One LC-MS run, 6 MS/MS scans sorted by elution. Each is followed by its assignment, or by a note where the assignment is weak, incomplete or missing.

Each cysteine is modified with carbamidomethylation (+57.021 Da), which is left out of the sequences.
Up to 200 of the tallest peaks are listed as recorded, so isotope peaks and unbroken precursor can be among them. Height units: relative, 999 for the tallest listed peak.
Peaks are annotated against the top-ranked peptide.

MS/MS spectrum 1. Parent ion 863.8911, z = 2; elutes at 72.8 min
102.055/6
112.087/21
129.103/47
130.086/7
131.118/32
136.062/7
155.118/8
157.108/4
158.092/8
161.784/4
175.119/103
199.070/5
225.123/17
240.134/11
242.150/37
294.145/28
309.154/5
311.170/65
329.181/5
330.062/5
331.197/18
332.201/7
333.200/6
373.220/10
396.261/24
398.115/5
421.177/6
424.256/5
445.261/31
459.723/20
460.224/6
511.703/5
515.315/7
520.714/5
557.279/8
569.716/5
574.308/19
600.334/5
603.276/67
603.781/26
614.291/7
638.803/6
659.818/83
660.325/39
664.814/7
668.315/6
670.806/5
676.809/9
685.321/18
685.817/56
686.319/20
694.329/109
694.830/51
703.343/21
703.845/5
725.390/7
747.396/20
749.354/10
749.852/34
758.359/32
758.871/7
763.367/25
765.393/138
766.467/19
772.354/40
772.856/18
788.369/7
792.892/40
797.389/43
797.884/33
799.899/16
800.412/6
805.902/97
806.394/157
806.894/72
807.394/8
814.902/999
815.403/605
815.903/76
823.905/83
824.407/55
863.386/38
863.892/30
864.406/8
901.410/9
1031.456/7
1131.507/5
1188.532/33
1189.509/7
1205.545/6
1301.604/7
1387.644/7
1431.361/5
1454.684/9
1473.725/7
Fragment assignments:
175.119 y1 +R
445.261 y3 +NR
574.308 y4 +E
703.343 y5 +E
459.723 y7^2 +NT
1205.545 y10 +GTE
603.276 y10^2
659.818 y11^2 +I
242.150 b2 +LQ
157.108 y1-H2O
158.092 y1-NH3
557.279 y4-NH3
901.410 y7-NH3
1131.507 y9-NH3
1188.532 y10-NH3
1301.604 y11-NH3
1387.644 y12-H3PO4
694.329 y12-H3PO4^2
758.359 y13-H3PO4^2
225.123 b2-NH3
311.170 b3-H3PO4
424.256 b4-H3PO4
1454.684 b13-H3PO4
814.902 precursor-H3PO4^2
863.892 precursor^2
102.055 imm. E
112.087 imm. R-NH3
460.224 y7^2+i
603.781 y10^2+i
660.325 y11^2+i
694.830 y12-H3PO4^2+i
815.403 precursor-H3PO4^2+i
815.903 precursor-H3PO4^2+2i
Interpretation: LQS[Phospho]IGTENTEENRR (high)
Modified residues: phosphorylation on S3 | Elemental formula: C65H112N23O30P | Species: Homo sapiens | Residues whose order the peaks leave open: L1-Q2, G5-E7, N8-T9, N12-R13

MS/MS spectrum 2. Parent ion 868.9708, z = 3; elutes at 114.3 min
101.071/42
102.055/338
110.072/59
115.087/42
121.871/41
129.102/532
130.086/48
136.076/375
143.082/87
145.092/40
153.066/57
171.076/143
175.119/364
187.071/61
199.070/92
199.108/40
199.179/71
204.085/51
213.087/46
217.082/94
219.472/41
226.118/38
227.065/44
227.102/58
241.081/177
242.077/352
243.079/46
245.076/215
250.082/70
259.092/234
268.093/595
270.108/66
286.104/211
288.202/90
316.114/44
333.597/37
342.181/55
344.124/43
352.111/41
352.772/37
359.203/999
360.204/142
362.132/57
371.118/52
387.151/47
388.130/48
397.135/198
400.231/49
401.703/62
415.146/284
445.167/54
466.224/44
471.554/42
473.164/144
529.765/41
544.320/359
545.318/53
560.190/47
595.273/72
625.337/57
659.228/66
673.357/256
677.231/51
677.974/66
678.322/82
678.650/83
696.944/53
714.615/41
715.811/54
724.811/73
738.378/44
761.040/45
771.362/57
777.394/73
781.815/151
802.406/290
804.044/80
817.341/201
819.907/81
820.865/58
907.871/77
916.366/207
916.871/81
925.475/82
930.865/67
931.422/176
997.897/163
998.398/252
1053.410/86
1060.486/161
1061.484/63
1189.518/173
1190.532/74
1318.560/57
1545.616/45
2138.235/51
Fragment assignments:
175.119 y1 +R
359.203 y3 +PS
544.320 y5 +GK
673.357 y6 +E
802.406 y7 +E
401.703 y7^2
466.224 y8^2 +E
1060.486 y9 +E
1189.518 y10 +E
595.273 y10^2
1318.560 y11 +E
781.815 y13^2 +DE
817.341 y14^2 +A
342.181 y3-NH3
715.811 y12-NH3^2
1545.616 y13-NH3
916.366 y16-H3PO4^2
997.897 y17-H3PO4^2
171.076 b2-H3PO4
286.104 b3-H3PO4
415.146 b4-H3PO4
187.071 int(AD)
199.070 int(TD-H2O)
217.082 int(TD)
227.065 int(DE-H2O)
241.081 int(EE-H2O)
245.076 int(DE)
259.092 int(EE)
316.114 int(EAD)
388.130 int(EEE)
102.055 imm. E
136.076 imm. Y
360.204 y3+i
916.871 y16-H3PO4^2+i
998.398 y17-H3PO4^2+i
1061.484 y9+i
Interpretation: S[Phospho]TDEYS[Phospho]EADEEEEEEEGKPSR (low); ST[Phospho]DEYS[Phospho]EADEEEEEEEGKPSR (low)
Species: Homo sapiens

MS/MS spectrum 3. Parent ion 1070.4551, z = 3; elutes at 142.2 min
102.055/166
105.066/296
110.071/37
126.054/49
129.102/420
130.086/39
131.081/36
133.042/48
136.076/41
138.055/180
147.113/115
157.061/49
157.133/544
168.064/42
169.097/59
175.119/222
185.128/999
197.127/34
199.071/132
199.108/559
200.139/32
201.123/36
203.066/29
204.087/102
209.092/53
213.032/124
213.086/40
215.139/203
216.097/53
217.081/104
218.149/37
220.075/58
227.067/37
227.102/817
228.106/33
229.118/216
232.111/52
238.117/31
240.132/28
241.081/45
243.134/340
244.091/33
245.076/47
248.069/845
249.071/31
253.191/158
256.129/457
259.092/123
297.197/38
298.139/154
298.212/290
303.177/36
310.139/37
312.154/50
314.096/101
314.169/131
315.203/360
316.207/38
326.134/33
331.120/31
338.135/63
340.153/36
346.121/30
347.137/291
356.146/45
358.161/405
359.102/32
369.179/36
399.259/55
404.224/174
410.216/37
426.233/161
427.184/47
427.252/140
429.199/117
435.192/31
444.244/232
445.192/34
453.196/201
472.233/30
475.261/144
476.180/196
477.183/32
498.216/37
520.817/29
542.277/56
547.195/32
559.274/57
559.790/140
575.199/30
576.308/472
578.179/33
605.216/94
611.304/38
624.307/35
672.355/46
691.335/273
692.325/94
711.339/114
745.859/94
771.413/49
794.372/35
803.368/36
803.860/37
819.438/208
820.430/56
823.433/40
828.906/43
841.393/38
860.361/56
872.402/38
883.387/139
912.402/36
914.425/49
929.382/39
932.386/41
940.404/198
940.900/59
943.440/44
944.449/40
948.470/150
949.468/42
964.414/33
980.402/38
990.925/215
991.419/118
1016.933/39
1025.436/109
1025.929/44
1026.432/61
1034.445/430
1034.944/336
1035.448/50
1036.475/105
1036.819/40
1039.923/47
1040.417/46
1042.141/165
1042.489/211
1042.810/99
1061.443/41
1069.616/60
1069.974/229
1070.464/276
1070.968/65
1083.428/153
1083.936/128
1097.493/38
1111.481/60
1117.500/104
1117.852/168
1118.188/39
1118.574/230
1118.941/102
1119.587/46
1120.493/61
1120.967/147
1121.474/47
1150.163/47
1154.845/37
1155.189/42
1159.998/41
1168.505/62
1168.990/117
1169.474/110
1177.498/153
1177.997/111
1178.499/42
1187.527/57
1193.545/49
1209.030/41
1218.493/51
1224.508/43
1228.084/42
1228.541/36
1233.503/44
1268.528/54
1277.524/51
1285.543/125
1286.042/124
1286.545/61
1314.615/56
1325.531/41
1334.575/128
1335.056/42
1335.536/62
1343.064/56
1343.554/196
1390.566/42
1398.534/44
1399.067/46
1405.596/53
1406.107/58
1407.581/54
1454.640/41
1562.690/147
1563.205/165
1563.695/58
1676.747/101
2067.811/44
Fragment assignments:
175.119 y1 +R
303.177 y2 +Q
404.224 y3 +T
475.261 y4 +A
576.308 y5 +T
691.335 y6 +D
819.438 y7 +K
410.216 y7^2
948.470 y8 +E
1118.574 y10 +GL
559.790 y10^2
624.307 y11^2 +E
711.339 y13^2 +SS
932.386 y16^2 +CDS[Phospho]
1039.923 y18^2 +TN
1083.428 y19^2 +S
1118.941 y20^2 +A
1169.474 y21^2 +T
185.128 b2 +LA
298.212 b3 +L
427.252 b4 +E
542.277 b5 +D
872.402 b8 +SEN
559.274 y5-NH3
745.859 y14-H3PO4^2
803.368 y15-H3PO4^2
883.387 y16-H3PO4^2
940.404 y17-H3PO4^2
980.402 y17-H2O^2
990.925 y18-H3PO4^2
1034.445 y19-H3PO4^2
1120.493 y21-H3PO4^2
1177.498 y22-H3PO4^2
1285.543 y24-H3PO4^2
1325.531 y24-H2O^2
1343.064 y25-H3PO4^2
1407.581 y26-H3PO4^2
611.304 b6-H2O
1268.528 b24-H3PO4^2
157.133 a2
399.259 a4
314.169 int(ALE)
358.161 int(LED)
429.199 int(ALED)
445.192 int(LEDS)
102.055 imm. E
133.042 imm. C(cam)
940.900 y17-H3PO4^2+i
949.468 y8+i
991.419 y18-H3PO4^2+i
1034.944 y19-H3PO4^2+i
1035.448 y19-H3PO4^2+2i
1040.417 y18^2+i
1083.936 y19^2+i
1119.587 y10+i
1177.997 y22-H3PO4^2+i
1178.499 y22-H3PO4^2+2i
1286.042 y24-H3PO4^2+i
1286.545 y24-H3PO4^2+2i
Interpretation: LALEDSENTASTNCDS[Phospho]SSEGLEKDTATQR (medium); LALEDSENTASTNCDSS[Phospho]SEGLEKDTATQR (very low); LALEDSENTASTNCDSSS[Phospho]EGLEKDTATQR (very low)
Species: Homo sapiens

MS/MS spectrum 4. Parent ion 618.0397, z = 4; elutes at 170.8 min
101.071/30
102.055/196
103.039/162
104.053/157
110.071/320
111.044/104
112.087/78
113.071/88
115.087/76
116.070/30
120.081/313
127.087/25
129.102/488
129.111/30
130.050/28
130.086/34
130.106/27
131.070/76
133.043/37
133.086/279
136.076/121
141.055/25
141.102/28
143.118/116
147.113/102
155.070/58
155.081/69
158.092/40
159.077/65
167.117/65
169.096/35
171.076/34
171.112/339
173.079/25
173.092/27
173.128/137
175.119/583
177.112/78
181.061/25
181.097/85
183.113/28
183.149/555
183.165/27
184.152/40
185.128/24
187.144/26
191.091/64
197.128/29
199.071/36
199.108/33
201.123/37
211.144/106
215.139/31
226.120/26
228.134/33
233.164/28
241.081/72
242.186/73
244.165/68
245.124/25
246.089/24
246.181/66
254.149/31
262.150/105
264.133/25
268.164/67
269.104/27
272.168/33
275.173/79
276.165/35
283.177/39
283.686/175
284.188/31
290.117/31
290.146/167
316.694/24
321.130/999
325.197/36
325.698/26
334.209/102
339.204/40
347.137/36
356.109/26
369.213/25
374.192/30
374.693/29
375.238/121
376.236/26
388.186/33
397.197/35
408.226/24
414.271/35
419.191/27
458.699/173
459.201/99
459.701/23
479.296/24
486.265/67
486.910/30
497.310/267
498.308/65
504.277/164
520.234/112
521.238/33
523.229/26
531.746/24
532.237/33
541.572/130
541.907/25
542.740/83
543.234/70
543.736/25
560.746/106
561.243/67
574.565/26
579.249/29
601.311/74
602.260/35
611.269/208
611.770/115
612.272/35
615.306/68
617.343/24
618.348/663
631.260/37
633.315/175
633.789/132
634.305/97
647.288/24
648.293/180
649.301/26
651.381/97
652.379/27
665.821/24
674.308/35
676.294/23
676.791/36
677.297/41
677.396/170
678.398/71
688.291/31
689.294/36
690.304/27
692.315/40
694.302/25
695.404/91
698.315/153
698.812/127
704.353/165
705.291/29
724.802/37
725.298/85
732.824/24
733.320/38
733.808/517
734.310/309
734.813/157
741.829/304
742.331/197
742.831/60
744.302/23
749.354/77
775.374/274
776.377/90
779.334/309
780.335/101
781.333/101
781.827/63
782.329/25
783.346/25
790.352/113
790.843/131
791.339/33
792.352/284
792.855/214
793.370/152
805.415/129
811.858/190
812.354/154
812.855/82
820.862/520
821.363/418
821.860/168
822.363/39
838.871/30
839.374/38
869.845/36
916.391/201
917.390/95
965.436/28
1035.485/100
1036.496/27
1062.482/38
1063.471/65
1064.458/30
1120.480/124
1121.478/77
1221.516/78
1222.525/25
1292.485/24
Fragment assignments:
175.119 y1 +R
290.146 y2 +D
419.191 y3 +E
520.234 y4 +T
648.293 y5 +Q
779.334 y6 +M
916.391 y7 +H
458.699 y7^2
1063.471 y8 +F
532.237 y8^2
1120.480 y9 +G
560.746 y9^2
1221.516 y10 +T
611.269 y10^2
676.791 y11^2 +M
705.291 y12^2 +G
733.808 y13^2 +G
790.352 y14^2 +L
838.871 y15^2 +P
242.186 b2 +KL
414.271 b4 +TA
397.197 b7^2 +T[Phospho]PT
158.092 y1-NH3
631.260 y5-NH3
523.229 y8-H2O^2
602.260 y10-H2O^2
724.802 y13-H2O^2
725.298 y13-NH3^2
497.310 b5-H3PO4
695.404 b7-H3PO4
775.374 b7-H2O
388.186 b7-H2O^2
228.134 int(LGG)
246.089 int(GGM)
268.164 int(PLG)
290.117 int(GMT)
347.137 int(GGMT)
369.213 int(TPLG)
101.071 imm. Q
102.055 imm. E
104.053 imm. M
110.071 imm. H
112.087 imm. R-NH3
120.081 imm. F
459.201 y7^2+i
459.701 y7^2+2i
521.238 y4+i
561.243 y9^2+i
611.770 y10^2+i
612.272 y10^2+2i
649.301 y5+i
677.297 y11^2+i
734.310 y13^2+i
734.813 y13^2+2i
776.377 b7-H2O+i
780.335 y6+i
781.333 y6+2i
839.374 y15^2+i
917.390 y7+i
1121.478 y9+i
1222.525 y10+i
Interpretation: KLTAT[Phospho]PTPLGGMTGFHMQTEDR (fairly high); KLTATPT[Phospho]PLGGMTGFHMQTEDR (very low)
Modified residues: phosphorylation on T5 | Elemental formula: C102H166N29O36PS2 | Species: Homo sapiens | Residues whose order the peaks leave open: K1-L2, T3-A4, T5-T7

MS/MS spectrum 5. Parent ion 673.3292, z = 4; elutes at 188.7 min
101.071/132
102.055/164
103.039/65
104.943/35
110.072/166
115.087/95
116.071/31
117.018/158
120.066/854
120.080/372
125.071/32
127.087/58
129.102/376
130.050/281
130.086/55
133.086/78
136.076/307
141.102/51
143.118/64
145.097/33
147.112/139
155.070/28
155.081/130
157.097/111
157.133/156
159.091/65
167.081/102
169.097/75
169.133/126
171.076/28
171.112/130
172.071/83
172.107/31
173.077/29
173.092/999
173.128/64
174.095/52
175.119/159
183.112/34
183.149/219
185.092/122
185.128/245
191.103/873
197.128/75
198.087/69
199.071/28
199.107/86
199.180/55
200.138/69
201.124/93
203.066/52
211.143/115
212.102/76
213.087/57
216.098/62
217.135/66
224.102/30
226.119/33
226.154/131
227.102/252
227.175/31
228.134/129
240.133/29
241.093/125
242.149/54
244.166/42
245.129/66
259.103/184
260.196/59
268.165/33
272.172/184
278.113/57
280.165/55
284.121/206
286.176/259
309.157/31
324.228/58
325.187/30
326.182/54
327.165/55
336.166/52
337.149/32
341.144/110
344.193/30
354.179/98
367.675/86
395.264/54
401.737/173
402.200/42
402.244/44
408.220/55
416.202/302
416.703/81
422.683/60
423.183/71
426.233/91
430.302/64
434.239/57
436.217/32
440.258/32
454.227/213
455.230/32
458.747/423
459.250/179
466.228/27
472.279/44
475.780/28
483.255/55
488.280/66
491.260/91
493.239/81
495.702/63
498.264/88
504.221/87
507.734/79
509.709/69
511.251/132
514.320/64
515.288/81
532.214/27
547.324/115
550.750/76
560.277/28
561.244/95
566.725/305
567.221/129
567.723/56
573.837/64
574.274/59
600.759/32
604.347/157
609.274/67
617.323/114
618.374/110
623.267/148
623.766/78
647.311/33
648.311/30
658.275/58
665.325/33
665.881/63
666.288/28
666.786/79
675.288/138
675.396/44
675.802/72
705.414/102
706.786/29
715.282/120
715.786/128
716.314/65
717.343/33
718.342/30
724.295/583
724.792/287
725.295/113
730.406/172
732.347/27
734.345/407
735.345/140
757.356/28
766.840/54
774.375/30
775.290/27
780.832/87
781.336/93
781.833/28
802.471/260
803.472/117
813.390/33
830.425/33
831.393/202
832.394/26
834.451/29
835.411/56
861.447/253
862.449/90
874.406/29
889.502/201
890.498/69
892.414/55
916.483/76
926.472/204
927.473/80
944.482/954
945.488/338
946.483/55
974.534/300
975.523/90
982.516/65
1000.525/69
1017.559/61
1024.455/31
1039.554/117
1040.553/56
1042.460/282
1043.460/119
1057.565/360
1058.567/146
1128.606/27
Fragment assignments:
147.112 y1 +K
260.196 y2 +L
430.302 y4 +GL
618.374 y6 +ST
705.414 y7 +S
802.471 y8 +P
401.737 y8^2
889.502 y9 +S
1017.559 y10 +Q
509.709 b9^2
566.725 b10^2 +N
623.267 b11^2 +L
666.786 b12^2 +S
724.295 b13^2 +D
780.832 b14^2 +I
129.102 y1-H2O
130.086 y1-NH3
514.320 y5-NH3
1000.525 y10-NH3
757.356 b8-H2O
658.275 b12-NH3^2
715.282 b13-H2O^2
715.786 b13-NH3^2
892.414 b16-H2O^2
101.071 imm. Q
136.076 imm. Y
623.766 b11^2+i
724.792 b13^2+i
725.295 b13^2+2i
781.336 b14^2+i
781.833 b14^2+2i
803.472 y8+i
890.498 y9+i
Interpretation: KRSDSSGGY[Phospho]NLSDIIQSPSSTGLLK (high)
Modified residues: phosphorylation on Y9 | Elemental formula: C110H185N32O44P | Species: Homo sapiens | Residues whose order the peaks leave open: K1-Y9, S20-T21, G22-L23

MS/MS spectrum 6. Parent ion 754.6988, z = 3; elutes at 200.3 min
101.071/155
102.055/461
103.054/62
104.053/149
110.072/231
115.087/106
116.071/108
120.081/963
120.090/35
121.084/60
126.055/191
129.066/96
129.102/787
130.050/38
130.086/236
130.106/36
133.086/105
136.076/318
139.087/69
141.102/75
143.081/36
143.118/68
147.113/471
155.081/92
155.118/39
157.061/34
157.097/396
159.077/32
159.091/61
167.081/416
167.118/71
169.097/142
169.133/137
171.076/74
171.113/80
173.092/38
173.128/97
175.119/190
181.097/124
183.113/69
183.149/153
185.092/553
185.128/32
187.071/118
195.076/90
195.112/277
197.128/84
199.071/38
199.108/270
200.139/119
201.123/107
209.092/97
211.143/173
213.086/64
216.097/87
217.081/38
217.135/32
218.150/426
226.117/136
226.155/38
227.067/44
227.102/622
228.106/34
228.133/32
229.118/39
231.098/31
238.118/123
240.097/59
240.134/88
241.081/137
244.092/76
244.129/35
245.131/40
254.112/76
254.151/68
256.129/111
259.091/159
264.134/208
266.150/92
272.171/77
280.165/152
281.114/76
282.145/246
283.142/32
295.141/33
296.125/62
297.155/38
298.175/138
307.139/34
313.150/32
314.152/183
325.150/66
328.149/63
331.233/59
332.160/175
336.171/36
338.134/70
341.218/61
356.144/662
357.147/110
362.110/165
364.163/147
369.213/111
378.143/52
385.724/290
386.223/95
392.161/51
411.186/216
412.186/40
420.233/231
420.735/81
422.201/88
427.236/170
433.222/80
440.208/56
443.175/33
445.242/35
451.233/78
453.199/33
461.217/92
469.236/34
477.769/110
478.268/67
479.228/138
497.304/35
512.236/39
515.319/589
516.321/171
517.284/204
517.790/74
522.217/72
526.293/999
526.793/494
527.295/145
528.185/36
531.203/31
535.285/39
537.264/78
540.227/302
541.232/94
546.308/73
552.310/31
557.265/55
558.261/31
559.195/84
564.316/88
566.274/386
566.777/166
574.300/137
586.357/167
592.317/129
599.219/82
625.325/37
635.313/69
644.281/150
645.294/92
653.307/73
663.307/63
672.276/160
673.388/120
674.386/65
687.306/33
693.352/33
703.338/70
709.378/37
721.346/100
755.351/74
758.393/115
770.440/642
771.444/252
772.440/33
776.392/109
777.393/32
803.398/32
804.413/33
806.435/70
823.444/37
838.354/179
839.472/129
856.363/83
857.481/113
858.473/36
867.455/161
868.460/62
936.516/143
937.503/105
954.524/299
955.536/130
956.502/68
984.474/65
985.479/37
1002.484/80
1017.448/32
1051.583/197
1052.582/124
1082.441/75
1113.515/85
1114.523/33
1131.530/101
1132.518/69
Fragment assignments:
147.113 y1 +K
218.150 y2 +A
331.233 y3 +I
515.319 y5 +PS
586.357 y6 +A
673.388 y7 +S
770.440 y8 +P
385.724 y8^2
857.481 y9 +S
954.524 y10 +P
477.769 y10^2
1051.583 y11 +P
526.293 y11^2
211.143 b2 +IP
298.175 b3 +S
445.242 b4 +F
592.317 b5 +F
856.363 b7 +PS[Phospho]
129.102 y1-H2O
130.086 y1-NH3
200.139 y2-H2O
201.123 y2-NH3
497.304 y5-H2O
839.472 y9-H2O
420.233 y9-H2O^2
936.516 y10-H2O
937.503 y10-NH3
517.284 y11-H2O^2
280.165 b3-H2O
427.236 b4-H2O
574.300 b5-H2O
758.393 b7-H3PO4
838.354 b7-H2O
984.474 b9-H3PO4
1113.515 b10-H3PO4
183.149 a2
564.316 a5
238.118 int(PSA-H2O)
256.129 int(PSA)
264.134 int(PPS-H2O)
282.145 int(PPS)
314.152 int(PSF-H2O)
332.160 int(PSF)
338.134 int(PEE-H2O)
356.144 int(PEE)
362.110 int(PS[Phospho]P)
369.213 int(APSI)
411.186 int(EPPS)
453.199 int(PEEP)
479.228 int(PSFF)
537.264 int(PPSPSA)
559.195 int(FFPS[Phospho])
102.055 imm. E
120.081 imm. F
121.084 imm. F+i
130.106 y1-H2O+i
357.147 int(PEE)+i
386.223 y8^2+i
412.186 int(EPPS)+i
420.735 y9-H2O^2+i
478.268 y10^2+i
516.321 y5+i
517.790 y11-H2O^2+i
526.793 y11^2+i
527.295 y11^2+2i
674.386 y7+i
771.444 y8+i
955.536 y10+i
985.479 b9-H3PO4+i
1052.582 y11+i
1114.523 b10-H3PO4+i
Interpretation: IPSFFPS[Phospho]PEEPPSPSAPSIAK (medium); IPS[Phospho]FFPSPEEPPSPSAPSIAK (very low)
Species: Homo sapiens

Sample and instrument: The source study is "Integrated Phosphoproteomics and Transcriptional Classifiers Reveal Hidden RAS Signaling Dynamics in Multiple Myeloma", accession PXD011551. Taxonomy: Homo sapiens. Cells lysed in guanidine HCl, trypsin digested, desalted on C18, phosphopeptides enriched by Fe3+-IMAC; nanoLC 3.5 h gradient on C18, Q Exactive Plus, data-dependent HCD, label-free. Sample conditions: health: multiple myeloma; strain: AMO-1; extract: phosphopeptide enrichment (Fe3+-IMAC). The protease used was trypsin. Mass spectrometer Q Exactive Plus, fragmentation HCD.